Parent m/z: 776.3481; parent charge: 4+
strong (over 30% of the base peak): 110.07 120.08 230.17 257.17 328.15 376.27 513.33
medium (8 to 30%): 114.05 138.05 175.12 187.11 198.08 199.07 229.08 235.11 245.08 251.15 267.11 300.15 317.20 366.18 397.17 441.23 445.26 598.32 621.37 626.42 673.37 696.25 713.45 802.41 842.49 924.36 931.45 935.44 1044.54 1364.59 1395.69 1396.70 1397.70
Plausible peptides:
1) [+42.0106]-ADVLDLHEAGGEDFAM[+15.9949]DEDGDESIHK[+229.1629] [0.90]
Modified residues: acetylation on the N-terminus, oxidation on M16 and a TMT 6/10/11-plex tag on K26
Monoisotopic mass: 3101.3611 Da
Explained intensity: 69%
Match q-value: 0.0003
Species: Homo sapiens
Stretches of unproven order: D5-E8, A9-D13, F14-D21
Peak labels: 376.27 [y1], 513.33 [y2], 257.17 [y2²⁺], 626.42 [y3], 713.45 [y4], 842.49 [y5], 114.05 [b1], 229.08 [b2], 328.15 [b3], 441.23 [b4], 935.44 [b8], 1364.59 [b13], 300.15 [a3], 245.08 [internal ED], 251.15 [internal LH], 267.11 [internal HE], 366.18 [internal DLH], 110.07 [imm H], 120.08 [imm F], 230.17 [tag ion]
Probably mixed in: [+229.1629]-SQVEEELFSVR, charge 2, m/z 776.41; its peaks: 175.12 [y1], 445.26 [b2], 621.37 [y5], 673.37 [b4], 802.41 [b5], 931.45 [b6], 1044.54 [b7]

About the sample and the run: This one is from Homo sapiens. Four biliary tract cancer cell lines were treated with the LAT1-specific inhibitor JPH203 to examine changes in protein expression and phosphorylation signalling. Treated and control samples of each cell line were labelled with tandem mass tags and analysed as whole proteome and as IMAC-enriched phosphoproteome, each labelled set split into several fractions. Experimental condition: strain: HuCCT1; material: biliary tract cancer cells; extract: whole proteome. Digestion of the proteins employed trypsin. Acquisition was done on Q Exactive.